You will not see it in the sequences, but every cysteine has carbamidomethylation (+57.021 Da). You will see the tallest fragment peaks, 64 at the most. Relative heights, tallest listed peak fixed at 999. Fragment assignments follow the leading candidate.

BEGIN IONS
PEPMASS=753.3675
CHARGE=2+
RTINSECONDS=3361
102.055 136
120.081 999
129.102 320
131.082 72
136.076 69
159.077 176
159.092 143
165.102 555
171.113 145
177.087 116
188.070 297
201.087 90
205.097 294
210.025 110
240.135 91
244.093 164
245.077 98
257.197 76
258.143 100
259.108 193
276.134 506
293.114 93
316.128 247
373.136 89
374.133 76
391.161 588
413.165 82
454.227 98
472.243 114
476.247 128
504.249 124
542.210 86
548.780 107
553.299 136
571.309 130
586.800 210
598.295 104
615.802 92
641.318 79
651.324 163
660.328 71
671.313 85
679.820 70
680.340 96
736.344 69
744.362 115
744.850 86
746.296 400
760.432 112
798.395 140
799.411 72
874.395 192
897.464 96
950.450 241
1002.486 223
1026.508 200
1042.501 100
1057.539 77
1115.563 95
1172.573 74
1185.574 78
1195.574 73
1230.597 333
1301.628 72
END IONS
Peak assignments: 205.097 = y1; 746.296 = y6; 874.395 = y7; 1002.486 = y8; 1115.563 = y9; 1230.597 = y10; 615.802 = y10^2; 276.134 = b2; 391.161 = b3; 504.249 = b4; 760.432 = b6; 586.800 = b10^2; 1301.628 = b11; 651.324 = b11^2; 316.128 = y2-H2O; 671.313 = y11-NH3^2; 259.108 = b2-NH3; 374.133 = b3-NH3; 476.247 = a4; 744.362 = p-H2O^2; 744.850 = p-NH3^2; 201.087 = int AE; 244.093 = int QD; 245.077 = int ED; 257.197 = int KK; 413.165 = int PAED; 542.210 = int PAEDE; 102.055 = immonium E; 120.081 = immonium F; 159.092 = immonium W
Peptide: FQDIKKPAEDEW (very strong)
Elemental formula: C69H100N16O22 | Monoisotopic mass: 1504.7198 Da | Error: +0.4 ppm | Cleavages seen: 7 of 11 | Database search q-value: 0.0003 | Protein match: Ferritin light chain (FTL, P02792) | Residues whose order the peaks leave open: F1-Q2, P7-D10

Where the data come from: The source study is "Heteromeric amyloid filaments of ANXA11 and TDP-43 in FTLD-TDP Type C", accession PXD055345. The sample originates from Homo sapiens. The proteins were cleaved with chymotrypsin. The instrument was Q Exactive Plus, and the fragmentation method was HCD.